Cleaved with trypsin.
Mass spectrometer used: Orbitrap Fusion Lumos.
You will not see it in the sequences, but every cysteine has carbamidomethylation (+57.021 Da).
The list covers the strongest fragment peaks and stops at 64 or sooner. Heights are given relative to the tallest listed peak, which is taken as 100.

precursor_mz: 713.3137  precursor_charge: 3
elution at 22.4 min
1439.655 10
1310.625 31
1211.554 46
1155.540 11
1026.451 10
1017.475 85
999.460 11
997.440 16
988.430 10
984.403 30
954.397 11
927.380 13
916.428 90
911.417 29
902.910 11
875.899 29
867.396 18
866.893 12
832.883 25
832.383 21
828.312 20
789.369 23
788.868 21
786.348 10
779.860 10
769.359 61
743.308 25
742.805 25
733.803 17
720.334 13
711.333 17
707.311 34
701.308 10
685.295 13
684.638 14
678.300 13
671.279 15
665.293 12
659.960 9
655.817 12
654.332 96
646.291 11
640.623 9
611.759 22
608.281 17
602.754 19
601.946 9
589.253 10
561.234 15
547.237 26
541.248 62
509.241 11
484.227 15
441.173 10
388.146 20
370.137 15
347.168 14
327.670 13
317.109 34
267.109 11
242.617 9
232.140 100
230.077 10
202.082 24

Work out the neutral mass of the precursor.
A neutral mass of 2136.919 Da follows from (m/z − 1.00728) × 3.

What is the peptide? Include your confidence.
SGGDASSHEVGHTFDLGHDGR
Confidence: 0.99

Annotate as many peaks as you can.
mz,ion
232.14,y2+
347.17,y3+
484.23,y4+
242.62,y4++
541.25,y5+
654.33,y6+
327.67,y6++
769.36,y7+
916.43,y8+
1017.48,y9+
509.24,y9++
1211.55,y11+
1310.63,y12+
655.82,y12++
1439.66,y13+
720.33,y13++
788.87,y14++
832.38,y15++
875.90,y16++
911.42,y17++
646.29,y18+++
997.44,y19++
665.29,y19+++
202.08,b3+
317.11,b4+
388.15,b5+
828.31,b9+
927.38,b10+
984.40,b11+
561.23,b12++
611.76,b13++
685.30,b14++
742.81,b15++
999.46,y9-H2O+
711.33,y13-H2O++
779.86,y14-H2O++
866.89,y16-H2O++
902.91,y17-NH3++
988.43,y19-H2O++
370.14,b5-H2O+
602.75,b13-H2O++
733.80,b15-H2O++
707.31,precursor-H2O+++
230.08,internal-GGD
267.11,internal-HE
441.17,internal-SSHE
743.31,b15++ iso1
789.37,y14++ iso1
832.88,y15++ iso1
867.40,y16-H2O++ iso1